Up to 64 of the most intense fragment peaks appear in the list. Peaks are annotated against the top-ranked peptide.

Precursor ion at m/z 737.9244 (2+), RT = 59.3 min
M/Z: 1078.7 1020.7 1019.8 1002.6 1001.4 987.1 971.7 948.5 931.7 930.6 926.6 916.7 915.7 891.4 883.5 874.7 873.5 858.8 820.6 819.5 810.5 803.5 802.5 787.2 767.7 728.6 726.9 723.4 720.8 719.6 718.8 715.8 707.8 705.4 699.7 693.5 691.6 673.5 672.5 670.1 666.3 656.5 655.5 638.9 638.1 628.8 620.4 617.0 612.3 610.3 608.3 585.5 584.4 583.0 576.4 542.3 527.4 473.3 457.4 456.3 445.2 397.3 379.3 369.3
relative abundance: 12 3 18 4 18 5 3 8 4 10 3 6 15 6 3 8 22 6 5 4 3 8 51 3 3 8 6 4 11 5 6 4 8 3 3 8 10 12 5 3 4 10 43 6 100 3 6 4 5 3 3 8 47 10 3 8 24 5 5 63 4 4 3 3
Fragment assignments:
ion	m/z
y4	456.3
y5 +A	527.4
y6 +G	584.4
y7 +A	655.5
y8 +F	802.5
y9 +I	915.7
y10 +Y	1078.7
y12++ +PV	638.1
b4	397.3
b6 +YI	673.5
b7 +F	820.6
b4-H2O	379.3
b5-H2O	542.3
b8-H2O	873.5
b9-H2O	930.6
a4	369.3
y4 iso1	457.4
y6 iso1	585.5
y7 iso1	656.5
y8 iso1	803.5
b8-H2O iso1	874.7
y9 iso1	916.7
b9-H2O iso1	931.7
Possible sequences:
1. SLPVYIFAGAPLAR - 99%
Formula: C71H111N17O17 | Precursor mass error: -0.1 ppm | Matched intensity: 67% | Bond coverage: 8 of 13 | Protein match: SLIT and NTRK like family member 4 (SLITRK4, A0A8I3S408) | Position in protein: 757-770 | Species: Canis lupus | Neutral mass: 1473.834 Da

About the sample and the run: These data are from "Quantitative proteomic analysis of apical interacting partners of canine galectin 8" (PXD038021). Biological source: Canis lupus familiaris. Apical surface biotinylation, GST-galectin 8 incubation, two-step affinity purification, SDS-PAGE with silver stain, band excision, in-gel tryptic digestion, LC-MS/MS on LTQ-Orbitrap Elite. Recorded for this sample: treatment: GST-galectin 8 pull-down; extract: apical biotinylation and two-step affinity purification. The protein sample was treated with trypsin for digestion. Run on LTQ Orbitrap Elite, fragmented with CID. Fragment masses are of low resolution, good to about 0.5 m/z.